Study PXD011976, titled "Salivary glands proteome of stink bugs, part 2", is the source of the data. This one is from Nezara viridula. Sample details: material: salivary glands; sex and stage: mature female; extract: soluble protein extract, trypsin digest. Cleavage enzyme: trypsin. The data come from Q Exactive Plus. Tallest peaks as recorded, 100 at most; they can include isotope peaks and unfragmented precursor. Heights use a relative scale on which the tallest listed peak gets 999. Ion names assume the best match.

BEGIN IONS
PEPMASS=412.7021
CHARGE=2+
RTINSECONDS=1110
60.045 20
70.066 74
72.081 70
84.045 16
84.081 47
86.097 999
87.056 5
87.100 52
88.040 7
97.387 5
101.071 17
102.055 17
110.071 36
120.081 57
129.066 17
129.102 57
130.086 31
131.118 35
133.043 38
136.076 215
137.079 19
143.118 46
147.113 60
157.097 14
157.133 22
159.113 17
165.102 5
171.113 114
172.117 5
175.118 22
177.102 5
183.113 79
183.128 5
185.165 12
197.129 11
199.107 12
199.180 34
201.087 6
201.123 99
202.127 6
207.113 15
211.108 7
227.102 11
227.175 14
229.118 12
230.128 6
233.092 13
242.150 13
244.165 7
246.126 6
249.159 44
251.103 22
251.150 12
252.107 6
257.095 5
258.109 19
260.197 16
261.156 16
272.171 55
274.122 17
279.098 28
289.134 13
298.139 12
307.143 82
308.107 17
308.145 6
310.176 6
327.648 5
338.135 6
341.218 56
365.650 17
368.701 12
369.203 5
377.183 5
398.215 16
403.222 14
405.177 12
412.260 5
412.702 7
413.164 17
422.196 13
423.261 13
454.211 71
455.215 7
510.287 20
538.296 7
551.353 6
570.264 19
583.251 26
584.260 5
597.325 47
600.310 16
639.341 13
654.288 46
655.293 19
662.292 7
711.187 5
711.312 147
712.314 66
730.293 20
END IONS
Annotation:
| m/z | ion |
|---|---|
| 147.113 | y(1) |
| 307.143 | y(2) |
| 454.211 | y(3) |
| 583.251 | y(4) |
| 654.288 | y(5) |
| 327.648 | y(5)^2 |
| 711.312 | y(6) |
| 171.113 | b(2) |
| 242.150 | b(3) |
| 129.102 | y(1)-H2O |
| 130.086 | y(1)-NH3 |
| 289.134 | y(2)-H2O |
| 143.118 | a(2) |
| 412.702 | p^2 |
| 101.071 | int(GA-CO) |
| 129.066 | int(GA) |
| 201.087 | int(AE) |
| 258.109 | int(GAE) |
| 308.107 | int(FC[Carbamidomethyl]) |
| 405.177 | int(GAEF) |
| 84.045 | immonium E-H2O |
| 84.081 | immonium K-NH3 |
| 86.097 | immonium L/I |
| 102.055 | immonium E |
| 120.081 | immonium F |
| 133.043 | immonium C(cam) |
| 87.100 | immonium L/I iso1 |
| 172.117 | b(2) iso1 |
| 308.145 | y(2) iso1 |
| 455.215 | y(3) iso1 |
| 584.260 | y(4) iso1 |
| 655.293 | y(5) iso1 |
| 712.314 | y(6) iso1 |
Top candidate: LGAEFC[Carbamidomethyl]K, 99%
Precursor mass error: -0.2 ppm
Bond coverage: 6 of 6
Taxon: Nezara viridula
Neutral mass: 823.390 Da
Order taken from the database: none